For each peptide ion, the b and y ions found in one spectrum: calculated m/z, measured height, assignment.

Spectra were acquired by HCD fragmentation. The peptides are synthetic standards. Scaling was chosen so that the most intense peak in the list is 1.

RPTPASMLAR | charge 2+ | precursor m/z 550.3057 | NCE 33
175.119 (0.90) (y1)
246.156 (0.04) (y2)
373.205 (0.09) (y7 2+)
423.729 (0.05) (y8 2+)
610.331 (0.14) (b6)
741.371 (0.35) (b7)
745.403 (0.31) (y7)
846.450 (0.16) (y8)
854.455 (0.23) (b8)
925.492 (0.36) (b9)
943.503 (1.00) (y9)

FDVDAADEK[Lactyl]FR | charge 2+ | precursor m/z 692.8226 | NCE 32
175.119 (0.23) (y1)
263.103 (1.00) (b2)
322.187 (0.09) (y2)
362.171 (0.07) (b3)
419.209 (0.02) (y6 2+)
454.727 (0.01) (y7 2+)
477.198 (0.13) (b4)
522.303 (0.15) (y3)
532.233 (0.01) (b9 2+)
548.235 (0.04) (b5)
561.775 (0.01) (y9 2+)
619.272 (0.03) (b6)
619.288 (0.03) (y10 2+)
651.346 (0.36) (y4)
734.299 (0.01) (b7)
766.373 (0.53) (y5)
837.410 (0.64) (y6)
863.342 (0.01) (b8)
908.447 (0.60) (y7)
1023.474 (0.93) (y8)
1122.543 (0.27) (y9)
1210.526 (0.01) (b10)
1237.570 (0.12) (y10)

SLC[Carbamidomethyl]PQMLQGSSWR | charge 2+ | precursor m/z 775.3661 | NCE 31
175.119 (0.14) (y1)
201.123 (0.17) (b2)
361.154 (0.27) (b3)
448.230 (0.06) (y3)
535.262 (0.08) (y4)
546.766 (0.01) (y9 2+)
586.265 (0.02) (b5)
592.284 (0.31) (y5)
595.293 (0.26) (y10 2+)
675.308 (0.17) (y11 2+)
720.342 (0.37) (y6)
830.390 (0.01) (b7)
833.426 (0.35) (y7)
964.467 (0.33) (y8)
1015.470 (0.01) (b9)
1092.526 (0.10) (y9)
1102.502 (0.01) (b10)
1189.578 (1.00) (y10)
1349.609 (0.06) (y11)

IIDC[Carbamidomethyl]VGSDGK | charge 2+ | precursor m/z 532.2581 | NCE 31
147.113 (0.05) (y1)
204.134 (0.18) (y2)
227.175 (0.25) (b2)
232.111 (0.02) (y5 2+)
319.161 (0.07) (y3)
342.202 (0.07) (b3)
361.661 (0.01) (y7 2+)
406.193 (0.06) (y4)
419.174 (0.01) (y8 2+)
463.215 (0.32) (y5)
475.716 (0.02) (y9 2+)
502.233 (0.02) (b4)
562.283 (0.15) (y6)
601.301 (0.01) (b5)
722.314 (0.21) (y7)
837.341 (1.00) (y8)
860.382 (0.01) (b8)
917.403 (0.01) (b9)
950.425 (0.24) (y9)

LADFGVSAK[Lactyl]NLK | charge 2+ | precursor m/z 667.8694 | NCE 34
147.113 (0.17) (y1)
185.128 (0.38) (b2)
260.197 (0.06) (y2)
300.155 (0.66) (b3)
374.240 (0.25) (y3)
447.224 (0.01) (b4)
504.245 (0.06) (b5)
518.295 (0.01) (y9 2+)
574.356 (0.23) (y4)
645.393 (0.21) (y5)
732.425 (1.00) (y6)
831.493 (0.22) (y7)
888.515 (0.90) (y8)
1035.583 (0.30) (y9)
1075.542 (0.03) (b10)
1150.610 (0.39) (y10)
1221.647 (0.16) (y11)

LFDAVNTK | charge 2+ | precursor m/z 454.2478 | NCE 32
147.113 (0.18) (y1)
248.160 (0.10) (y2)
261.160 (0.17) (b2)
324.172 (0.02) (y6 2+)
362.203 (0.29) (y3)
376.187 (0.06) (b3)
447.224 (0.01) (b4)
461.272 (0.13) (y4)
532.309 (0.25) (y5)
546.292 (0.01) (b5)
647.336 (1.00) (y6)
660.335 (0.01) (b6)
761.383 (0.07) (b7)
794.404 (0.39) (y7)

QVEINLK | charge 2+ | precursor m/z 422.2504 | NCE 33
147.113 (0.19) (y1)
228.134 (0.10) (b2)
260.197 (0.20) (y2)
357.177 (1.00) (b3)
470.261 (0.13) (b4)
616.366 (0.09) (y5)

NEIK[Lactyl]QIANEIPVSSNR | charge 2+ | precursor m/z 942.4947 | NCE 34
175.119 (0.11) (y1)
244.093 (0.29) (b2)
357.177 (0.24) (b3)
376.194 (0.03) (y3)
463.226 (0.17) (y4)
557.293 (0.13) (b4)
659.347 (1.00) (y6)
685.352 (0.11) (b5)
772.431 (0.21) (y7)
798.436 (0.08) (b6)
869.473 (0.04) (b7)
901.474 (0.10) (y8)
1015.517 (0.29) (y9)
1086.554 (0.67) (y10)
1112.558 (0.04) (b9)
1199.638 (0.30) (y11)
1327.696 (0.32) (y12)
1527.812 (0.21) (y13)

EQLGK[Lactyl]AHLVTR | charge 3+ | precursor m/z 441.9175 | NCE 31
175.119 (0.36) (y1)
258.108 (0.06) (b2)
276.167 (0.10) (y2)
313.193 (0.21) (y5 2+)
348.711 (0.15) (y6 2+)
375.235 (0.13) (y3)
448.769 (0.19) (y7 2+)
477.280 (0.95) (y8 2+)
488.319 (0.16) (y4)
533.822 (0.32) (y9 2+)
597.851 (0.01) (y10 2+)
625.378 (0.19) (y5)
628.330 (1.00) (b5)
696.415 (0.22) (y6)
896.531 (0.02) (y7)
953.553 (0.02) (y8)

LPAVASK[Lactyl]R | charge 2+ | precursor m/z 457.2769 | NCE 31
175.119 (0.18) (y1)
211.144 (0.19) (b2)
282.181 (0.13) (b3)
316.690 (0.01) (y5 2+)
375.235 (0.03) (y2)
381.250 (0.02) (b4)
400.735 (1.00) (y7 2+)
462.267 (0.14) (y3)
533.304 (0.43) (y4)
539.319 (0.01) (b6)
632.373 (0.48) (y5)
703.410 (0.64) (y6)
739.435 (0.01) (b7)
800.462 (0.18) (y7)